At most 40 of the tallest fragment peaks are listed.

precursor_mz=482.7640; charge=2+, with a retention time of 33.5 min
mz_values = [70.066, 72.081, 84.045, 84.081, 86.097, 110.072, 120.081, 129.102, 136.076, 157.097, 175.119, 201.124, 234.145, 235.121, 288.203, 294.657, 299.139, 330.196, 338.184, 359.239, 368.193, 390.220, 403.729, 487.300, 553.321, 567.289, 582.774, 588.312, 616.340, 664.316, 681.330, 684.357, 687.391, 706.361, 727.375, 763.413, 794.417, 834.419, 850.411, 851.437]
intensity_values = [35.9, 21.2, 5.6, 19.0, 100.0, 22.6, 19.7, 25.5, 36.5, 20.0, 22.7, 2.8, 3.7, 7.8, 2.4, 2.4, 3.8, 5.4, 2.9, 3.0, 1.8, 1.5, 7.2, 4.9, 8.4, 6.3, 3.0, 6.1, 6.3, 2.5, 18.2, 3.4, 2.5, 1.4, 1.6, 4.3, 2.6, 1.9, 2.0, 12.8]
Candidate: LGINQTYR
Confidence: 99%
Chemical formula: C42H69N13O13
Monoisotopic mass: 963.5138 Da
Mass error: -0.3 ppm
Intensity explained: 45%
Bond coverage: 6 of 7
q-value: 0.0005
Precursor neutral mass: 963.513 Da
Order not shown by the fragments: Q5-T6
Ion assignments:
m/z 175.119: y1
m/z 338.184: y2
m/z 567.289: y4
m/z 681.330: y5
m/z 794.417: y6
m/z 851.437: y7
m/z 834.419: y7-NH3
m/z 84.045: Imm-Q-NH3
m/z 86.097: Imm-L/I
m/z 136.076: Imm-Y

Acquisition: Sample organism: Mus musculus. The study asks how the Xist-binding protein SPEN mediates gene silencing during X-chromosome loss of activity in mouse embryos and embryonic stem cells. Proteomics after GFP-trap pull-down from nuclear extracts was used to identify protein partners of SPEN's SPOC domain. Conditions of this sample: material: nuclear extract; extract: GFP-trap immunoprecipitate. Enzymatic digestion was performed using trypsin. Fragmentation by HCD; spectra measured on Q Exactive HF-X.